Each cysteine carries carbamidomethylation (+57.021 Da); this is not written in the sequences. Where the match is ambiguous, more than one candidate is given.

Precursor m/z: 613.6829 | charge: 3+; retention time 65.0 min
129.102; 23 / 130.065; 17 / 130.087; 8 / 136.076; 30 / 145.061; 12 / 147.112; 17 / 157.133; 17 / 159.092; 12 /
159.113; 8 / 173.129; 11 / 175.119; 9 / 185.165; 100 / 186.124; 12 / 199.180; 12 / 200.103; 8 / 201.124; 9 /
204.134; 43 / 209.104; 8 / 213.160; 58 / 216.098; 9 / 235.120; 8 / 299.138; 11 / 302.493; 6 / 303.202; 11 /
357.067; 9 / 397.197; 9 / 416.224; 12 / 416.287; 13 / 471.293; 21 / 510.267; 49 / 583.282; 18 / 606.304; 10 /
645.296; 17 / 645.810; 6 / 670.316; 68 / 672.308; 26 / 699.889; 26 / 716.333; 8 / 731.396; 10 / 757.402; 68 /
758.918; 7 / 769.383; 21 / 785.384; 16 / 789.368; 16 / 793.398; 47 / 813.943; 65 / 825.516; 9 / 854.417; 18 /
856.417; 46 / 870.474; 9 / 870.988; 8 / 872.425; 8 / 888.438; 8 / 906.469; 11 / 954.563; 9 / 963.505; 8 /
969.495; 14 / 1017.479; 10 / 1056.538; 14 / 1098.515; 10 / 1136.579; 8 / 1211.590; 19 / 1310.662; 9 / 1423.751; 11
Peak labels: no ion series assigned
Candidate peptides: unknown
Measured neutral mass: 1838.027 Da

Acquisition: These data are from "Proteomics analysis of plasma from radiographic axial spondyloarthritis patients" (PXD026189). Organism(s): Homo sapiens. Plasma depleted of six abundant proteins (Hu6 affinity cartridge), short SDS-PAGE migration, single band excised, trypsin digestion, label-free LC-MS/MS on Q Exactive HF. Sample conditions: material: depleted plasma; time: baseline; treatment: none (pre-treatment); clinical group: axial spondyloarthritis, responder. Protease: trypsin. Spectra were acquired on Q Exactive HF.